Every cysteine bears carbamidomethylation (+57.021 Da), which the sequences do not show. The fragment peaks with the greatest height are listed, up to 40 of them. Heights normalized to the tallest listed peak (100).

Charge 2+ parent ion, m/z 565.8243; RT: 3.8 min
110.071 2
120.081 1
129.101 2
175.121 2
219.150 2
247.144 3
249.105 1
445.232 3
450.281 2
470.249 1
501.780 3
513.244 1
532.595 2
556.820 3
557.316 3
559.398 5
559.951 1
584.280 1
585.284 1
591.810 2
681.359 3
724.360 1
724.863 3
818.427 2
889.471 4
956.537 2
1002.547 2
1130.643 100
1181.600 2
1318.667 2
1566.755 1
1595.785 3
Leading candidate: KLAHTNYKR
ID confidence: 0.99
Chemical formula: C50H83N17O13
Labelled peaks: immonium H at 110.071 | y1 at 175.121 | y7^2 at 445.232 | b4 at 450.281 | b8-NH3^2 at 470.249 | y8^2 at 501.780 | parent-H2O^2 at 556.820 | parent-NH3^2 at 557.316 | y5 at 681.359 | y6 at 818.427 | y7 at 889.471 | b8 at 956.537 | y8 at 1002.547 | parent at 1130.643

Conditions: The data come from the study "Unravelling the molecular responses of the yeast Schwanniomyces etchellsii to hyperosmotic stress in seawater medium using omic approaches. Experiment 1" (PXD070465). Sample conditions: organism: Schwanniomyces etchellsii; strain: CECT 11406; material: yeast cells. The protease here was trypsin. For these measurements the instrument was TripleTOF 6600+.